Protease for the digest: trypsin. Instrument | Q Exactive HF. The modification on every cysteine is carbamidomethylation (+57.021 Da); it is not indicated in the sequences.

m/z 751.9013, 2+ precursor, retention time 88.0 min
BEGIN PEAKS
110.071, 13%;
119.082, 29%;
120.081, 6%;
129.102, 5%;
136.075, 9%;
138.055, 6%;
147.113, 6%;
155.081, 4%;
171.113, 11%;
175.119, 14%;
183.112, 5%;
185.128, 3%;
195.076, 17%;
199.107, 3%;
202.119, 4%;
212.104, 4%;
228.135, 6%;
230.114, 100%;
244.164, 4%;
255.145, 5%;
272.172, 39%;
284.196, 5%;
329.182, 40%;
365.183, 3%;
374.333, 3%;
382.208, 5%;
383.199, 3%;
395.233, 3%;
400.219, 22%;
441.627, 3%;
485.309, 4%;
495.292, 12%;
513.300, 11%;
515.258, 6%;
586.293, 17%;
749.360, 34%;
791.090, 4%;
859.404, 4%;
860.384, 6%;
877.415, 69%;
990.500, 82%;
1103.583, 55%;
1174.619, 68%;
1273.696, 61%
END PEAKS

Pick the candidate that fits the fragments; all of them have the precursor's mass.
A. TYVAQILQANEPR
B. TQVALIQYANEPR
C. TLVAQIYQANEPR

(B)

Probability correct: 0.99
Ion assignments:
imm(Y) 136.08
VA internal 171.11
y1 175.12
AL internal 185.13
a2 202.12
b2-H2O 212.10
QV internal 228.14
b2 230.11
y2-NH3 255.15
y2 272.17
VAL internal 284.20
b3 329.18
b4-H2O 382.21
b4 400.22
a5 485.31
b5-H2O 495.29
b5 513.30
y4 515.26
y5 586.29
y6 749.36
y7-H2O 859.40
y7-NH3 860.38
y7 877.42
y8 990.50
y9 1103.58
y10 1174.62
y11 1273.70